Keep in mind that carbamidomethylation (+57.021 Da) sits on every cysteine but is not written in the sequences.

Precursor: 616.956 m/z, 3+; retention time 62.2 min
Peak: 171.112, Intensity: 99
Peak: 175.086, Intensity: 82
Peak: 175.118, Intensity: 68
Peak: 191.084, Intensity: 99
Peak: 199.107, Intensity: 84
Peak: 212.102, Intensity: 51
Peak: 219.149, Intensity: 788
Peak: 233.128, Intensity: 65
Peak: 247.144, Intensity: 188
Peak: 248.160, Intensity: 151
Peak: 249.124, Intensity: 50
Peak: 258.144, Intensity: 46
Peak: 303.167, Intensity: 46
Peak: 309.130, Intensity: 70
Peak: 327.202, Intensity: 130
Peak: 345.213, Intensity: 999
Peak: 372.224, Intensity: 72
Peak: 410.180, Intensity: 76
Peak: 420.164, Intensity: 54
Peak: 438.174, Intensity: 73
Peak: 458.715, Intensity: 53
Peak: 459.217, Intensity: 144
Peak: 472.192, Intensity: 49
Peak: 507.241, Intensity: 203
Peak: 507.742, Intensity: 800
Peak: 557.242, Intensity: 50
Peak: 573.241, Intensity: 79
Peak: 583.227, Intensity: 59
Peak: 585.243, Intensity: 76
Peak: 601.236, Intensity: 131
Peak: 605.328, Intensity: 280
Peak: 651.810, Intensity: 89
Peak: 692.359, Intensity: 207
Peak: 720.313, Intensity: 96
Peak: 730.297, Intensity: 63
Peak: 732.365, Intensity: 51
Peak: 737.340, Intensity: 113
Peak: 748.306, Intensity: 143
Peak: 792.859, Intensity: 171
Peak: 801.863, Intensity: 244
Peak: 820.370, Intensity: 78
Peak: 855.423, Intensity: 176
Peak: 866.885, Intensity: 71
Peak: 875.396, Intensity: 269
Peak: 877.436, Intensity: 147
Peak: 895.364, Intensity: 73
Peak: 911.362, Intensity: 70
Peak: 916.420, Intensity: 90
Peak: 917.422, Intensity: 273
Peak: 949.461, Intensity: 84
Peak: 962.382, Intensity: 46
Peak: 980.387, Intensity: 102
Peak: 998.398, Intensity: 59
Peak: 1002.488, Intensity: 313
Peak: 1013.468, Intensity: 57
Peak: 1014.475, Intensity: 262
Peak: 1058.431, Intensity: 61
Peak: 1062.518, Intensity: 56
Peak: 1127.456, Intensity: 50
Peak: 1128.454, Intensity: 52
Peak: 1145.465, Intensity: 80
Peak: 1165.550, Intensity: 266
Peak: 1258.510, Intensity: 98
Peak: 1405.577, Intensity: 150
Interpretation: VFEGNHYFYSPYPTK - 99%
Taxon: Homo sapiens
Specificity: one end was not made by the enzyme
Interpreted peaks:
248.160 → y2
345.213 → y3
605.328 → y5
303.167 → y5^2+
692.359 → y6
855.423 → y7
1002.488 → y8
1165.550 → y9
651.810 → y10^2+
737.340 → y12^2+
801.863 → y13^2+
875.396 → y14^2+
247.144 → b2
327.202 → y3-18
866.885 → y14-17^2+
219.149 → a2
171.112 → internal-PT-28
199.107 → internal-PT
309.130 → internal-GNH
438.174 → internal-EGNH
472.192 → internal-GNHY

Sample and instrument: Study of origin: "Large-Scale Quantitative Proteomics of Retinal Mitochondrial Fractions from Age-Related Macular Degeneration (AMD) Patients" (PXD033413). Sample from Homo sapiens. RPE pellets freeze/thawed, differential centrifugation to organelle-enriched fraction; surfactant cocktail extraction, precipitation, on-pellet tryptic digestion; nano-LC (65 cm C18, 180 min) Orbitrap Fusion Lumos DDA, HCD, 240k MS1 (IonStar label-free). Recorded for this sample: material: retinal pigment epithelium, organelle-enriched fraction; clinical group: early AMD (Minnesota Grading System stage 2). Peptides were produced with trypsin as the protease. The peptides were measured on Orbitrap Fusion Lumos.